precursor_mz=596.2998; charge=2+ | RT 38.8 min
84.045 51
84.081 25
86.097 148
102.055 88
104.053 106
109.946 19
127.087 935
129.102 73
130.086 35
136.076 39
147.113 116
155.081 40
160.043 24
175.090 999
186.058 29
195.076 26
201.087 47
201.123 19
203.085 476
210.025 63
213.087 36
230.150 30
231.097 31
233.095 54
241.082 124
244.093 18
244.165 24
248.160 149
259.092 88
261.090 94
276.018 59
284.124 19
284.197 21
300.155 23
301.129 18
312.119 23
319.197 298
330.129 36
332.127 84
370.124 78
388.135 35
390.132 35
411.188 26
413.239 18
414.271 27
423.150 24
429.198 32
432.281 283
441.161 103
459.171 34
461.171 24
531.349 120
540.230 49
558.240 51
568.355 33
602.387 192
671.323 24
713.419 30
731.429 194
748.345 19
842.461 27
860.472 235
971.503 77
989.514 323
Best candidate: no reliable match

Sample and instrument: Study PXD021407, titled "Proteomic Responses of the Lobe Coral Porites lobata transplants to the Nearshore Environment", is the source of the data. Taxonomy: Porites lobata. The sample was digested using trypsin. Fragmentation was carried out by HCD, with Q Exactive as the instrument.